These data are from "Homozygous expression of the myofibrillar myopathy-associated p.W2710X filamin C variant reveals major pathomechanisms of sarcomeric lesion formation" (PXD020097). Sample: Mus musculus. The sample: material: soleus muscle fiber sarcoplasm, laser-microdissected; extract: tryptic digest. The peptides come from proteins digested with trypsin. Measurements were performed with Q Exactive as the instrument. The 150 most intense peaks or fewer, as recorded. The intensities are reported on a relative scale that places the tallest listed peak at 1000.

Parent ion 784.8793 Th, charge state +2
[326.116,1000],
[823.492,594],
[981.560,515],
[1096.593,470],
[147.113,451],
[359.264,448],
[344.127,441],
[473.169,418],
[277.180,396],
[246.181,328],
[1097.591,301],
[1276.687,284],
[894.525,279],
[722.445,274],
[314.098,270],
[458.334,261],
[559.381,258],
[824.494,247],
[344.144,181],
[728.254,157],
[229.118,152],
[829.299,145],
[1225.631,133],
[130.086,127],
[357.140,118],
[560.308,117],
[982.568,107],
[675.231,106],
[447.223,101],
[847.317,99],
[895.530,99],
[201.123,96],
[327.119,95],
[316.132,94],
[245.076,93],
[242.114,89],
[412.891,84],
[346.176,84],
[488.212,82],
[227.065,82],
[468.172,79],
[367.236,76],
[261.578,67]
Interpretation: C[+39.9949]TVEDSATYTVLVK, probability 0.70; alternatively something else, probability 0.30
Observed mass: 1567.744 Da
Fragment assignments:
* 147.11 = y1
* 246.18 = y2
* 359.26 = y3
* 458.33 = y4
* 559.38 = y5
* 722.45 = y6
* 823.49 = y7
* 894.53 = y8
* 981.56 = y9
* 1096.59 = y10
* 1225.63 = y11
* 344.13 = b3
* 473.17 = b4
* 675.23 = b6
* 847.32 = b8
* 130.09 = y1-NH3
* 326.12 = b3-H2O
* 728.25 = b7-H2O
* 829.30 = b8-H2O
* 316.13 = a3
* 201.12 = internal-TV
* 227.07 = internal-ED-H2O
* 229.12 = internal-VE
* 245.08 = internal-ED
* 344.14 = internal-VED
* 327.12 = b3-H2O M+1
* 824.49 = y7 M+1
* 895.53 = y8 M+1
* 982.57 = y9 M+1
* 1097.59 = y10 M+1